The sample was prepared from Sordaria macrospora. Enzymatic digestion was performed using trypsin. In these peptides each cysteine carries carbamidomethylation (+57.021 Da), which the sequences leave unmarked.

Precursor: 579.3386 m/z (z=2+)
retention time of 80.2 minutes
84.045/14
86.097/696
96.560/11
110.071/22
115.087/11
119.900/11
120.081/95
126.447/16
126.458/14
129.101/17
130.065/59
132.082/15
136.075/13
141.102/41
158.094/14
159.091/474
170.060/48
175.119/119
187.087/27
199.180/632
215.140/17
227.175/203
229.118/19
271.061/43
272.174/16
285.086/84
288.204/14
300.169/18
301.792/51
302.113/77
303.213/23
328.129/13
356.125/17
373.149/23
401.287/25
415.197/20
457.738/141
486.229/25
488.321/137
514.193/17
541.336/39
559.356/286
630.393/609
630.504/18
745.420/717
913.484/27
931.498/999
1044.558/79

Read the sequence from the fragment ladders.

The precursor ion at m/z 579.3386 carries charge 2+, so its neutral mass is 1156.663 Da.

y ions read from the C-terminal end; the starting point is water plus a proton (19.018):
y1 175.119: +156.101 = R
y2 288.204: +113.085 = L/I
y3 401.287: +113.083 = L/I
y4 488.321: +87.034 = S
y5 559.356: +71.035 = A
y6 630.393: +71.037 = A
y7 745.420: +115.027 = D
y8 931.498: +186.078 = W
From the last y ion to the whole peptide (MH+): 226.17 = a gap consistent with L/I + L/I

What the steps support is <gap 226.17>WDAASLLR; they leave the rest open. I and L are not distinguished.

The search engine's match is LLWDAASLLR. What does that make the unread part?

226.17 Da is LL, whose residues add up to 226.168.
The whole peptide comes to 1156.660 Da, against 1156.663 measured.

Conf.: 99%
Assignments: 175.119 = y1; 288.204 = y2; 401.287 = y3; 488.321 = y4; 559.356 = y5; 630.393 = y6; 745.420 = y7; 931.498 = y8; 227.175 = b2; 158.094 = y1-NH3; 913.484 = y8-H2O; 457.738 = y8-NH3^2; 199.180 = a2; 272.174 = int. LW-CO; 300.169 = int. LW; 302.113 = int. WD; 373.149 = int. WDA; 415.197 = int. LWD; 86.097 = imm L/I; 159.091 = imm W